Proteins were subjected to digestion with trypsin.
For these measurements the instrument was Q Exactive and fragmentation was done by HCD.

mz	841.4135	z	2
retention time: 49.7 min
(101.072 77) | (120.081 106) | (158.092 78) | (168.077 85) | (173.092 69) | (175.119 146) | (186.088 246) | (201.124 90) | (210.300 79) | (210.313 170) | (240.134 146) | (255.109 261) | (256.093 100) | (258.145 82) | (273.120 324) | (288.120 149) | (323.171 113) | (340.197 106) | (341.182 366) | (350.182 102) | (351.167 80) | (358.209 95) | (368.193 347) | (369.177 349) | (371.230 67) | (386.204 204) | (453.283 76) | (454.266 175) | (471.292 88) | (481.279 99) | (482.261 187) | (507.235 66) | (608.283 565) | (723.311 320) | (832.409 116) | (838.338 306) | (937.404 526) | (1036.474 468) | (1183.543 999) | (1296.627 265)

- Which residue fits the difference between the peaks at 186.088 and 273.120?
  It works out to 87.032, which fits serine (S) (residue mass 87.032).

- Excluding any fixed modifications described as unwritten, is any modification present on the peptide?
  No reportable modification.

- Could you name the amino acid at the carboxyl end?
  Arginine (R).

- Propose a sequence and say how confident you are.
  QGSLIFVVDDTGSMGR [near certain]

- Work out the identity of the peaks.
  101.072 is a1, 120.081 is immonium F, 158.092 is a2, 168.077 is b2-H2O, 175.119 is y1, 186.088 is b2, 201.124 is int. SL, 240.134 is int. GSL-H2O, 255.109 is b3-H2O, 256.093 is b3-NH3, 258.145 is int. GSL, 273.120 is b3, 358.209 is a4, 368.193 is b4-H2O, 369.177 is b4-NH3, 371.230 is int. GSLI, 386.204 is b4, 481.279 is b5-H2O, 482.261 is b5-NH3, 507.235 is y5, 608.283 is y6, 723.311 is y7, 832.409 is p-H2O++, 838.338 is y8, 937.404 is y9, 1036.474 is y10, 1183.543 is y11, 1296.627 is y12

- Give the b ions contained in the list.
  b2, b3 and b4.

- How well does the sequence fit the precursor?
  The expected m/z is 841.4143, making the error -1.0 ppm.

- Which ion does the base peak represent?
  Ion: y11. m/z: 1183.543. Corresponds to the last 11 residues (FVVDDTGSMGR), charge 1+.